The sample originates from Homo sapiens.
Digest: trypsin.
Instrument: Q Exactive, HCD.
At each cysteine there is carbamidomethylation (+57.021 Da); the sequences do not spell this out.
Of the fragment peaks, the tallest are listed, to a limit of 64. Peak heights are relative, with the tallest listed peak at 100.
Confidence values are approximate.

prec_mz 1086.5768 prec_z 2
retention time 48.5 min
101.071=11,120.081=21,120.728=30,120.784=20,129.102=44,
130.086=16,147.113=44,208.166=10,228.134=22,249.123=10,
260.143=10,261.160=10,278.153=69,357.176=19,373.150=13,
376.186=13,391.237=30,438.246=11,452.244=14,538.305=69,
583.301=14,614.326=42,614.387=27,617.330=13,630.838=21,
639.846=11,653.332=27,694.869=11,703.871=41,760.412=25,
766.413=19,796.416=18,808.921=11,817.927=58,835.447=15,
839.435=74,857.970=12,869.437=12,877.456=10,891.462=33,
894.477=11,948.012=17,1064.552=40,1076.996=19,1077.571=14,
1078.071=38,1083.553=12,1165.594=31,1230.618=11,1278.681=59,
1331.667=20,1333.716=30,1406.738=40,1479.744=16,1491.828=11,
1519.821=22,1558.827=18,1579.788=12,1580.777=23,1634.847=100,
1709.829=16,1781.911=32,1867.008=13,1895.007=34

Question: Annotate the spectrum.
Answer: 101.07 Q immonium, 120.08 F immonium, 129.10 y1-H2O, 130.09 y1-NH3, 147.11 y1, 228.13 b2, 260.14 y2-H2O, 261.16 int(FL), 278.15 y2, 357.18 int(QLD), 376.19 int(LDF), 391.24 y3, 538.31 y4, 583.30 b10^2, 614.33 b5, 630.84 b11-H2O^2, 639.85 b11^2, 653.33 y5, 694.87 b12-H2O^2, 703.87 b12^2, 760.41 b13^2, 766.41 y6, 808.92 b14-H2O^2, 817.93 b14^2, 839.44 b7, 857.97 y14^2, 877.46 y7-NH3, 891.46 b15^2, 894.48 y7, 948.01 b16^2, 1064.55 b9, 1077.57 parent-H2O^2, 1078.07 parent-NH3^2, 1165.59 b10, 1278.68 b11, 1333.72 y11, 1406.74 b12, 1491.83 a13, 1519.82 b13, 1558.83 y13, 1634.85 b14, 1781.91 b15, 1867.01 a16, 1895.01 b16

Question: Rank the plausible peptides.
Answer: VQTERPQPQTLQLDFLMK
Confidence: confident